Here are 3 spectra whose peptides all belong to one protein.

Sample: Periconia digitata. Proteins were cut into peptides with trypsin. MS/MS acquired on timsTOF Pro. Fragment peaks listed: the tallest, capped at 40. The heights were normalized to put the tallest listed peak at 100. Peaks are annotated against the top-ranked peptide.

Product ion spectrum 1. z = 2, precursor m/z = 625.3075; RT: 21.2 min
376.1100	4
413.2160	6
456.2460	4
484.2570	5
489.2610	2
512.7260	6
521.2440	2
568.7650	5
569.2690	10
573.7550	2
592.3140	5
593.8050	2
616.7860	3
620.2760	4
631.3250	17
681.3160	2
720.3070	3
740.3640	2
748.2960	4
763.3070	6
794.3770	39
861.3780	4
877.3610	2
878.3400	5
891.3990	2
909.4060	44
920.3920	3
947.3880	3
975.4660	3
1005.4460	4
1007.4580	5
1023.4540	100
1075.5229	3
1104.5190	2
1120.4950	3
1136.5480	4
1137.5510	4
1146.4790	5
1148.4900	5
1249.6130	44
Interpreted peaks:
413.2160 y3 +HEK
484.2570 y4 +A
631.3250 y5 +F
794.3770 y6 +Y
909.4060 y7 +D
1023.4540 y8 +N
1136.5480 y9 +L
568.7650 y9^2
456.2460 b4
891.3990 y7-H2O
1005.4460 y8-H2O
1137.5510 y9 M+1
Proposed peptide: LLNDYFAHEK (99%)

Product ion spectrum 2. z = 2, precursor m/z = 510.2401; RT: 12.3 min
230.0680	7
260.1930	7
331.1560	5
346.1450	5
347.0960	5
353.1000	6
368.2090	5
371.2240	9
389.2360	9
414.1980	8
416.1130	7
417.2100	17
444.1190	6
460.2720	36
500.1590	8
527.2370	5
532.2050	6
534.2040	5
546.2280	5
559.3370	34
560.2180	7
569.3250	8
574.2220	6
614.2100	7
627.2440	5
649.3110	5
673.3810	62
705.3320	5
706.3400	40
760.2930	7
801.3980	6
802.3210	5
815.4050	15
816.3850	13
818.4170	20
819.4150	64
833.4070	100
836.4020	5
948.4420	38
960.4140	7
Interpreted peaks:
260.1930 y2 +LK
389.2360 y3 +E
460.2720 y4 +A
559.3370 y5 +V
673.3810 y6 +N
833.4070 y7 +C[Carbamidomethyl]
417.2100 y7^2
948.4420 y8 +D
347.0960 b3 +ADC[Carbamidomethyl]
560.2180 b5 +NV
760.2930 b7 +AE
371.2240 y3-H2O
815.4050 y7-H2O
816.3850 y7-NH3
444.1190 b4-NH3
614.2100 b6-NH3
Proposed peptide: ADC[Carbamidomethyl]NVAELK (99%)

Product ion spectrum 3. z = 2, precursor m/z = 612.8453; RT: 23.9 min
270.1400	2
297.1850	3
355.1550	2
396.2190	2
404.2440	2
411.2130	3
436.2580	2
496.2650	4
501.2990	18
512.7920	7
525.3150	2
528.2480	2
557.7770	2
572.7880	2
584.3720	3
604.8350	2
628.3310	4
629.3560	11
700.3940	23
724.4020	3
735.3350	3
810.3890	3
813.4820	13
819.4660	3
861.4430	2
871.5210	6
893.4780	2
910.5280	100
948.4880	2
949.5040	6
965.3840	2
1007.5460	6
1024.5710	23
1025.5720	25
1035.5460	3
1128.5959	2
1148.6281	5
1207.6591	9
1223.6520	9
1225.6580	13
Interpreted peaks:
404.2440 y4
501.2990 y5 +P
629.3560 y6 +Q
700.3940 y7 +A
813.4820 y8 +L
910.5280 y9 +P
1024.5710 y10 +N
512.7920 y10^2
724.4020 b7
1007.5460 y10-NH3
396.2190 int NPLA
1025.5720 y10 M+1
Proposed peptide: SINPLAQPSGLK (99%)

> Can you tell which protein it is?
glutamate--tRNA ligase (PDIGIT_LOCUS3067, A0A9W4XIS9).

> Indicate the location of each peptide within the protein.
LLNDYFAHEK (206-215), SINPLAQPSGLK (572-583), ADCNVAELK (653-661).

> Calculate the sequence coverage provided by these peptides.
Covered: 31 of 695 residues = 4%.